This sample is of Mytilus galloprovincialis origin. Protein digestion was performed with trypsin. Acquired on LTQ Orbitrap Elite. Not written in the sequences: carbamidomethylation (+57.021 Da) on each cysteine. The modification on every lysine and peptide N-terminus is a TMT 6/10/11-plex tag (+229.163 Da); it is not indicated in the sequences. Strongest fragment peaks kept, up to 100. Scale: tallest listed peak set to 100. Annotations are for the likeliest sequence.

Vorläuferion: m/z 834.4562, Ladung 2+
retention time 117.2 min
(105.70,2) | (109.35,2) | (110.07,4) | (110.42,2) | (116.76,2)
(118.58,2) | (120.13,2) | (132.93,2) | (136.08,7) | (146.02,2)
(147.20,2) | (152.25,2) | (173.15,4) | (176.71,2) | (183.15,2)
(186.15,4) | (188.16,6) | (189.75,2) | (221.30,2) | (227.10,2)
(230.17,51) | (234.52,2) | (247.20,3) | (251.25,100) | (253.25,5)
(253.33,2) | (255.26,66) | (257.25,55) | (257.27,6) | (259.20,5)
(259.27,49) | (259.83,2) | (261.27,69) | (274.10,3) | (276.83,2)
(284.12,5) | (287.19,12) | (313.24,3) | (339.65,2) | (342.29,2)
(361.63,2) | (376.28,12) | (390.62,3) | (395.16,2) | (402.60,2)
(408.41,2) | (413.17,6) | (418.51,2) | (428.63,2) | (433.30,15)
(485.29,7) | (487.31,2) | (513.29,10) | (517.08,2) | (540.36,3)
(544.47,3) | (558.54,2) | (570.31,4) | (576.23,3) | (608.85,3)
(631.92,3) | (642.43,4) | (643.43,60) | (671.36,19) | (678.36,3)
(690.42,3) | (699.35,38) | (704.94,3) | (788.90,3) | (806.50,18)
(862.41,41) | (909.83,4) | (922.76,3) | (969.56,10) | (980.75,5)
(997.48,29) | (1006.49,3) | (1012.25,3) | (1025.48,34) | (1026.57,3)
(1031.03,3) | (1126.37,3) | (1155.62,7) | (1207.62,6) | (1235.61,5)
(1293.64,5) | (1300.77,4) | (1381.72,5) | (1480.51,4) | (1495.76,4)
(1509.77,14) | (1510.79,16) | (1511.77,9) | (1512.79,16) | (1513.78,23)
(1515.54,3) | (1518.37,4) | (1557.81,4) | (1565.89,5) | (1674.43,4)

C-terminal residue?
It is lysine (K).

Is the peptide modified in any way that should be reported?
No, nothing to report.

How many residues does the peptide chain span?
Its length is 11 residues.

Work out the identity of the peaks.
376.28,y1
433.30,y2
643.43,y4
806.50,y5
969.56,y6
1155.62,y8
1381.72,y10
287.19,b1
513.29,b3
570.31,b4
699.35,b5
862.41,b6
1025.48,b7
1235.61,b9
259.20,a1
485.29,a3
671.36,a5
997.48,a7
1207.62,a9
284.12,internal PEG
413.17,internal PEGE
576.23,internal PEGEY
136.08,Y immonium
230.17,intact tag

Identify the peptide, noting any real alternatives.
GPEGEYYPLGK [99%]